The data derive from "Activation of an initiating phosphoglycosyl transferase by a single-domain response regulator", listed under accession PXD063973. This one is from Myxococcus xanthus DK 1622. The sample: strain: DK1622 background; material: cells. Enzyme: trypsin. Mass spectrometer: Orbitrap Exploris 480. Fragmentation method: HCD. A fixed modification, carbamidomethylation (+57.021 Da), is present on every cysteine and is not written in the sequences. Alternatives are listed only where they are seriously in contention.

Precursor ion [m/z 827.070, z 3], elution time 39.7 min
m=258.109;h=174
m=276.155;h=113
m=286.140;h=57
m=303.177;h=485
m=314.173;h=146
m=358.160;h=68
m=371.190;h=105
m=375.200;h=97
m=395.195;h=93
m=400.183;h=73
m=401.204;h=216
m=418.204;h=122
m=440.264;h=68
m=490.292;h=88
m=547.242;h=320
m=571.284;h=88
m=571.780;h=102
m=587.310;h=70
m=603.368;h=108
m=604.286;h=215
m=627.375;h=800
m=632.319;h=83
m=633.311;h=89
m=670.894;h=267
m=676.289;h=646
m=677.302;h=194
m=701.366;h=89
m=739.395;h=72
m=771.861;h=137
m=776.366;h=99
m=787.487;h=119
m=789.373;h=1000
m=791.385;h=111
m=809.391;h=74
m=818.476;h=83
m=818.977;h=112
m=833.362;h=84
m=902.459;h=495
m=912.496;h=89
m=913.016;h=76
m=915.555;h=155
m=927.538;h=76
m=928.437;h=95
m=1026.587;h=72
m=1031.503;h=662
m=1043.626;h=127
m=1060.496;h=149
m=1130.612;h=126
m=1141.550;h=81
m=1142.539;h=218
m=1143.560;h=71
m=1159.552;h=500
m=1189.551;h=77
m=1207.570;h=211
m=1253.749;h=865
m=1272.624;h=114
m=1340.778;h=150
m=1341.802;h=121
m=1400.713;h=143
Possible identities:
#1 TTTNETQGLNFLQEIIEEDQR | 99%
Share of listed intensity explained: 54%
Bond coverage: 11 of 20
Source protein: Glutamine--tRNA ligase (glnS, Q1D9U0)
Position in protein: 2-22
Precursor neutral mass: 2478.188 Da
Order not fixed by the main ion series: T1-E5, T6-G8, L9-N10, Q20-R21
Ion assignments: 258.109 int QE | 276.155 a3 | 286.140 b3-H2O | 303.177 y2 | 371.190 int LQE | 375.200 int LNF | 395.195 y6(2+) | 400.183 b4-H2O | 418.204 y3 | 547.242 b5 | 571.284 y9-H2O(2+) | 571.780 y9-H2O(2+) iso1 | 676.289 y5 | 701.366 y11-H2O(2+) | 789.373 y6 | 833.362 b8 | 902.459 y7 | 928.437 b9-H2O | 1031.503 y8 | 1060.496 b10 | 1141.550 y9-H2O | 1142.539 y9-NH3 | 1159.552 y9 | 1189.551 b11-H2O | 1207.570 b11 | 1272.624 y10